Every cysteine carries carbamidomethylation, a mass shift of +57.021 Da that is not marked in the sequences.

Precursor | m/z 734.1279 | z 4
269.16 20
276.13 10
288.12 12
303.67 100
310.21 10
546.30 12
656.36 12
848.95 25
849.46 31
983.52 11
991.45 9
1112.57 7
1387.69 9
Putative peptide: TGELMQFTTEVPVIFQEVLDHLHHL (prob. 0.90)
PTMs: none
Formula: C134H205N33O39S
Matched intensity: 51%
Cleavages seen: 7 of 24
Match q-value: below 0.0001
From protein: Pseudouridine synthase (IGS65_003860, A0AAX1K4J8)
Order not shown by the fragments: T1-E3, L4-V11, P12-I14, F15-Q16, V18-D20, H21-H23, H24-L25
Annotated peaks:
ion	m/z
y14^2 iso1	849.46
y14^2	848.95
y2	269.16
b3	288.12
y5	656.36
y8	983.52
y11	1387.69
b9-H2O	991.45
y9	1112.57

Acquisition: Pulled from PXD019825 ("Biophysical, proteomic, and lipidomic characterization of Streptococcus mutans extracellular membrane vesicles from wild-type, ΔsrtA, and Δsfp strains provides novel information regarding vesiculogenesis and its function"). The origin of the sample is Streptococcus mutans serotype C. Sample details: material: cytoplasmic membrane; medium: Terleckyj defined medium; genotype: wild type. The digesting enzyme was trypsin. Data acquired on Q Exactive HF.